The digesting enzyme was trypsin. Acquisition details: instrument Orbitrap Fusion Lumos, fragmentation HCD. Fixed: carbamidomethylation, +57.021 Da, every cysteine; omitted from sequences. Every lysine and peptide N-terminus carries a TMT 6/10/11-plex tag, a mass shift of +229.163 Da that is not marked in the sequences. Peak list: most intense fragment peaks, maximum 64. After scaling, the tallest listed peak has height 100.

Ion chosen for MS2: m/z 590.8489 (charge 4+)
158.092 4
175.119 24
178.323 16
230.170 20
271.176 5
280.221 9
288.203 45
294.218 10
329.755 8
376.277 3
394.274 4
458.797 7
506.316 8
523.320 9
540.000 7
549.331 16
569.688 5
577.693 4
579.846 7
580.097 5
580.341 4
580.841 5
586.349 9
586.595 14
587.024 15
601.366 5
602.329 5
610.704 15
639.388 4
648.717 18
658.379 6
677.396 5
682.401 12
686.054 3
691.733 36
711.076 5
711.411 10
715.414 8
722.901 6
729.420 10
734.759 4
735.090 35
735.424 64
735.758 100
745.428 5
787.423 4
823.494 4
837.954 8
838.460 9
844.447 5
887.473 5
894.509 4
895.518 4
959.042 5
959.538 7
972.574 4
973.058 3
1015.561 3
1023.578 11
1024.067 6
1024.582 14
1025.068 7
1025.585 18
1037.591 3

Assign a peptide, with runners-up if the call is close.
KVTEENKELANELR (99%)

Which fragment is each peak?
158.092  y1-NH3
175.119  y1
230.170  cleaved tag
271.176  y2-NH3
288.203  y2
294.218  b1^2
394.274  b3^2
458.797  b4^2
506.316  b7^3
523.320  b5^2
549.331  b8^3
580.341  b6^2
580.841  b6^2 M+1
586.349  prec-H2O^4
586.595  prec-NH3^4
587.024  b9^3
601.366  y8^2
602.329  y5
610.704  b10^3
648.717  b11^3
658.379  y9^2
691.733  b12^3
715.414  y6
722.901  y10^2
729.420  b13^3
787.423  y11^2
823.494  b8^2
837.954  y12^2
838.460  y12^2 M+1
844.447  y7
972.574  b11^2

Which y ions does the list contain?
y1, y2, y5, y6, y7, y8, y9, y10, y11 and y12.

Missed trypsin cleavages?
Number missed: 2, directly after K1 and K7.

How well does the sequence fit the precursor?
m/z (calc) = 590.8493; error = -0.6 ppm.